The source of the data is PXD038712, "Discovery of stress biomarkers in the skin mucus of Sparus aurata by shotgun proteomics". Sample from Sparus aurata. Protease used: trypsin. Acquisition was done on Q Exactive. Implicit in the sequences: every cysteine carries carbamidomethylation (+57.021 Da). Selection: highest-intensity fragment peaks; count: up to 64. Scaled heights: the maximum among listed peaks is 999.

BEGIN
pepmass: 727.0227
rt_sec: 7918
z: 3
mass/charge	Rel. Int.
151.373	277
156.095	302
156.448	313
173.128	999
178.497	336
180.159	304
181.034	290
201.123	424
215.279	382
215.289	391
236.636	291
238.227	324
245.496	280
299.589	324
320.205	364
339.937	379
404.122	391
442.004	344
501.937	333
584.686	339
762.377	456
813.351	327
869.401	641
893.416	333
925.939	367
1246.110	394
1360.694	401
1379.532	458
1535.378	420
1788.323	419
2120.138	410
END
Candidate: SLQLLMDRVDDMCQDIVK
Probability: 0.90
Close rivals: none found
Mods: only the fixed ones
Formula: C90H155N25O31S3
Explained intensity: 30%
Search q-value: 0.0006
From protein: Eukaryotic translation initiation factor 3 subunit H (EIF3H, A0A671X6M8)
Residues: 238-255
Order not fixed by the main ion series: S1-L2, L5-D11, C13-K18
Peaks accounted for: [(762.377, "y6"), (893.416, "y7"), (869.401, "y14++"), (925.939, "y15++"), (201.123, "b2"), (173.128, "a2"), (404.122, "int CQD")]